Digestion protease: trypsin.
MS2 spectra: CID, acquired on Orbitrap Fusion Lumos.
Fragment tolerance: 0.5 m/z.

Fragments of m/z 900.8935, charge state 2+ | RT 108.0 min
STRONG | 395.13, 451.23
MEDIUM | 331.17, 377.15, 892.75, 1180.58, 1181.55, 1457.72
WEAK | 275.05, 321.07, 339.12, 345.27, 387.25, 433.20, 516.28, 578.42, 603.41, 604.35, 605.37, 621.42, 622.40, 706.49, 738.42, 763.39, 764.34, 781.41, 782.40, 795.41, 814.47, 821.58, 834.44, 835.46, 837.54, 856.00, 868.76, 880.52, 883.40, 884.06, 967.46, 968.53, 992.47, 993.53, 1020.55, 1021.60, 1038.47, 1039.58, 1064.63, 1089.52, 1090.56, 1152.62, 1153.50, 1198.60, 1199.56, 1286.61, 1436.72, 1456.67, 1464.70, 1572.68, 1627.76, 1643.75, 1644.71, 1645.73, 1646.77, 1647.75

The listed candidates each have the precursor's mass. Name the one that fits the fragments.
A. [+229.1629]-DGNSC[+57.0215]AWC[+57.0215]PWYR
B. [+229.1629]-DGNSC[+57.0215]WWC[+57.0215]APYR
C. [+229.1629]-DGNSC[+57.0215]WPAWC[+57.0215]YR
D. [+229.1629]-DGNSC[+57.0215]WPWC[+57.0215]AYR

Candidate A, [+229.1629]-DGNSC[+57.0215]AWC[+57.0215]PWYR. b and y ions matched in the spectrum: 13 for A, 7 for B, 7 for C and 7 for D.

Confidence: 99%
Peaks accounted for: 1181.55 y8-NH3, 892.75 precursor-NH3^2, 1180.58 b8, 621.42 y4, 1021.60 y7-NH3, 1020.55 b7, 834.44 b6, 781.41 y5, 345.27 b1, 604.35 y4-NH3, 835.46 b6 iso1, 764.34 y5-NH3, 967.46 y6, 1038.47 y7, 516.28 b3, 1456.67 y11, 1152.62 a8, 1198.60 y8